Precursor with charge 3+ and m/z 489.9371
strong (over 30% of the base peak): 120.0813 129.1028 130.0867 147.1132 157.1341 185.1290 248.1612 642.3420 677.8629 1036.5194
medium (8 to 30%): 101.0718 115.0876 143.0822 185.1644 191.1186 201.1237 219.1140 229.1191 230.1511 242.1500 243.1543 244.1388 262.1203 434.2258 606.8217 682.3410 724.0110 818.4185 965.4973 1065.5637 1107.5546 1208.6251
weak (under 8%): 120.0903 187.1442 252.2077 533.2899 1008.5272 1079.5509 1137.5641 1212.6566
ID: IAAFNIRTFGETK
Confidence: 0.99
Modified residues: none
Elemental formula: C67H106N18O19
Monoisotopic mass: 1466.7882 Da
Mass error: +0.9 ppm
Cleavages seen: 8 of 12
Observed mass: 1466.789 Da
Order not fixed by the main ion series: N5-R7, T8-F9, G10-E11
Identified fragments:
m/z 147.1132: y1
m/z 248.1612: y2
m/z 434.2258: y4
m/z 682.3410: y6
m/z 1065.5637: y9
m/z 533.2899: y9++
m/z 606.8217: y10++
m/z 642.3420: y11++
m/z 677.8629: y12++
m/z 185.1290: b2
m/z 129.1028: y1-H2O
m/z 130.0867: y1-NH3
m/z 230.1511: y2-H2O
m/z 157.1341: a2
m/z 115.0876: internal-AA-CO
m/z 143.0822: internal-AA
m/z 191.1186: internal-AF-CO
m/z 219.1140: internal-AF
m/z 262.1203: internal-FN
m/z 120.0813: imm. F

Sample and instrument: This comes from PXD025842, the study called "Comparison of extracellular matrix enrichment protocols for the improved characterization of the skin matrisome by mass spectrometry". Sample species: Mus musculus. Cleavage enzyme: trypsin. The spectra were recorded on Q Exactive HF.